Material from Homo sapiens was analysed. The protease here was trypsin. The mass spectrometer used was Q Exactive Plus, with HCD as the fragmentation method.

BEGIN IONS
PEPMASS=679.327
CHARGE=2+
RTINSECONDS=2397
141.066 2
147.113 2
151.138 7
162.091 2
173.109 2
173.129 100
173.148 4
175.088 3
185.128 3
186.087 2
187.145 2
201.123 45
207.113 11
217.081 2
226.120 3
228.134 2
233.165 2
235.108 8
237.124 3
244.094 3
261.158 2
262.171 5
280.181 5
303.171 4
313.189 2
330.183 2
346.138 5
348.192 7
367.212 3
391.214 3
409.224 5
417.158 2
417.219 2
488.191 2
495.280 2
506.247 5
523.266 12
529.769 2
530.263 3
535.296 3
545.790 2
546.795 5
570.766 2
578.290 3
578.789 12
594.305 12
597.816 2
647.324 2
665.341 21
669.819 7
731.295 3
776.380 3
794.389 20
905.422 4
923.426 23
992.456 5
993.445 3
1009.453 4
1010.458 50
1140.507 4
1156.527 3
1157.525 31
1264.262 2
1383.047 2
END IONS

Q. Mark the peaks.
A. 151.138 is y1+ | 173.129 is a2+ | 186.087 is int(AN) | 201.123 is b2+ | 207.113 is int(FS-CO) | 217.081 is int(SE) | 233.165 is int(LF-CO) | 235.108 is int(FS) | 244.094 is int(NE) | 261.158 is int(LF) | 262.171 is y2-H2O+ | 280.181 is y2+ | 330.183 is b3-H2O+ | 348.192 is b3+ | 391.214 is y3-H2O+ | 409.224 is y3+ | 523.266 is y4+ | 594.305 is y5+ | 665.341 is y6+ | 776.380 is y7-H2O+ | 794.389 is y7+ | 905.422 is y8-H2O+ | 923.426 is y8+ | 992.456 is y9-H2O+ | 1010.458 is y9+ | 1140.507 is y10-NH3+ | 1157.525 is y10+

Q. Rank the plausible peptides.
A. SLFSEEAANEEK(+4) - 99%

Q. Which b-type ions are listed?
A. b2 and b3.